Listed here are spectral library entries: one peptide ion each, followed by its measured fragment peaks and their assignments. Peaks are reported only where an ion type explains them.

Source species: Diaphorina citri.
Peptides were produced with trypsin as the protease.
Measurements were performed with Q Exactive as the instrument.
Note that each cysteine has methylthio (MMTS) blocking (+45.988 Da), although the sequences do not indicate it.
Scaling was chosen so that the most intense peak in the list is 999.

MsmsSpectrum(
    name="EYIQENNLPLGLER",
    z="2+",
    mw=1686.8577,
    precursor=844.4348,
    peaks={136.075: (273, "imm. Y"), 175.119: (242, "y1"), 265.118: (466, "a2"), 293.112: (485, "b2"), 304.161: (144, "y2"), 457.248: (151, "y4-17"), 474.269: (197, "y4"), 684.405: (999, "y6"), 797.476: (175, "y7"), 1025.558: (271, "y9"), 1282.685: (207, "y11"), 1283.682: (320, "y11 isotope")}
)
Reliability: secure